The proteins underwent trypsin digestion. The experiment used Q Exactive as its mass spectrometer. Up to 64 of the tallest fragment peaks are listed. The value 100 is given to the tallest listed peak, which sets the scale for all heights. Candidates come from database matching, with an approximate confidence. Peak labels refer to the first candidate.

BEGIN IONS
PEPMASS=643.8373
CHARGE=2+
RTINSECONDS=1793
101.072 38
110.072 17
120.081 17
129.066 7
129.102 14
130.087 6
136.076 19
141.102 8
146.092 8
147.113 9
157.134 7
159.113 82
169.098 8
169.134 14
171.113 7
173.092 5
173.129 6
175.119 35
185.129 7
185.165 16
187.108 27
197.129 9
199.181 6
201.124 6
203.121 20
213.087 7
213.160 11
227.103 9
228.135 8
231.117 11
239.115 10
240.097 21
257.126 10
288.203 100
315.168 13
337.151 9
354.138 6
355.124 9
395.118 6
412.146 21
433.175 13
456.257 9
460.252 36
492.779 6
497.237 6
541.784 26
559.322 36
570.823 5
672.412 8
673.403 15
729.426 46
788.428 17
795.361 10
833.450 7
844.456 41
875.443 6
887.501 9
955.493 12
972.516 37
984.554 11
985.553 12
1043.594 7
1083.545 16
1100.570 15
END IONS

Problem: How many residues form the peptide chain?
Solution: Number of residues: 12.

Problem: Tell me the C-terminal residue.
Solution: It is arginine (R).

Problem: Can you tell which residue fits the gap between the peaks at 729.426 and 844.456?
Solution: The two peaks differ by 115.030; this matches aspartate (D), residue mass 115.027.

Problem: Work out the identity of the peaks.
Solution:
mz,ion
175.12,y1 +R
288.20,y2 +L
460.25,y4 +GD
559.32,y5 +V
729.43,y7 +GL
844.46,y8 +D
972.52,y9 +Q
1100.57,y10 +Q
187.11,b2 +SV
315.17,b3 +Q
955.49,y9-17
1083.55,y10-17
541.78,y10-18^2+
169.10,b2-18
159.11,a2
171.11,internal GL
185.17,internal LV-28
213.16,internal LV
228.14,internal VQ
257.13,internal QQ
101.07,imm. Q

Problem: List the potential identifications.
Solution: SVQQDGLVGDLR
Posterior probability: 0.99
Runners-up: none in contention

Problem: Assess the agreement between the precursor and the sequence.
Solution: theoretical_mz=643.8386; error=-2.0 ppm.

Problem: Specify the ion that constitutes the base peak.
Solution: It is y2 at m/z 288.203: the last 2 residues (LR), charge 1+.

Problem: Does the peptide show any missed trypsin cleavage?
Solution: None.

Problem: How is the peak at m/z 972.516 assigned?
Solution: The m/z 972.516 peak is y9, meaning the last 9 residues (QDGLVGDLR), charge 1+.